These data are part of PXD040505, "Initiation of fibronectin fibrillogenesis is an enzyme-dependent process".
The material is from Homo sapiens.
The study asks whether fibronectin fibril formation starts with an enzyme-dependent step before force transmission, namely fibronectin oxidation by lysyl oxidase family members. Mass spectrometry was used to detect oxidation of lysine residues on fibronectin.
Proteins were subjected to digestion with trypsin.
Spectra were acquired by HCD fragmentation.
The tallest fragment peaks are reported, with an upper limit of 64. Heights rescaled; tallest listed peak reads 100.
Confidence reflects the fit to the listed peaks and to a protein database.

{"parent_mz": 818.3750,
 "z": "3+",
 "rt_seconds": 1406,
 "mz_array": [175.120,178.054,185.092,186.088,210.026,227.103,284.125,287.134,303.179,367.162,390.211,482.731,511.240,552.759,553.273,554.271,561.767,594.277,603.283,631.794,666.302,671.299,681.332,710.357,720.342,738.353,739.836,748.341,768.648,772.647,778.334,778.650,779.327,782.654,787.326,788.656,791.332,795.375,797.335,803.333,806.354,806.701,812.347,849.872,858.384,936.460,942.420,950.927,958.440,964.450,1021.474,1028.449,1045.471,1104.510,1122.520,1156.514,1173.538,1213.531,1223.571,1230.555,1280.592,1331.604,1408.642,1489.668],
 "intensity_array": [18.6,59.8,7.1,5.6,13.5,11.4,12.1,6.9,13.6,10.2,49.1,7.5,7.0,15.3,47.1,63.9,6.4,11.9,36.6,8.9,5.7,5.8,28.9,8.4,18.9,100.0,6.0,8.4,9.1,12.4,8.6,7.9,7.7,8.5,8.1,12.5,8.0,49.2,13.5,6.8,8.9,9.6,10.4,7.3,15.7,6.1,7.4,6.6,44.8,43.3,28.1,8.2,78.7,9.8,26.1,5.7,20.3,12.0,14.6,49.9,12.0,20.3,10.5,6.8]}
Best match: RPGGE(cam)PSPEGTTGQSYNQYSQR
Estimated confidence: tentative
Alternatives: (cam)-RPGGEPSPEGTTGQSYNQYSQR, speculative
These differ only in where the modification sits.
Peak labels for the leading candidate:
- 738.353: b7
- 1045.471: y8
- 554.271: b5
- 1230.555: y10
- 795.375: y6
- 390.211: y3
- 553.273: y4
- 958.440: y7
- 964.450: b9
- 603.283: b12-18^2
- 681.332: y5
- 1021.474: b10
- 1122.520: b11
- 1331.604: y11
- 1173.538: y9
- 720.342: b7-18
- 175.120: y1
- 858.384: y15^2
- 552.759: b11-18^2
- 1223.571: b12
- 303.179: y2
- 284.125: internal E(cam)P
- 1213.531: y10-17
- 1280.592: b13
- 227.103: internal PE
- 1408.642: b14
- 1104.510: b11-18
- 631.794: b13-18^2
- 710.357: a7
- 748.341: b15^2
- 1028.449: y8-17
- 482.731: b9^2
- 942.420: b18-17^2
- 849.872: y15-17^2
- 185.092: internal PS
- 511.240: b10^2
- 287.134: internal TGQ
- 1489.668: y13
- 950.927: b18^2
- 561.767: b11^2
- 936.460: a9
- 739.836: b15-17^2
- 1156.514: y9-17
- 666.302: y11^2
- 186.088: internal GQ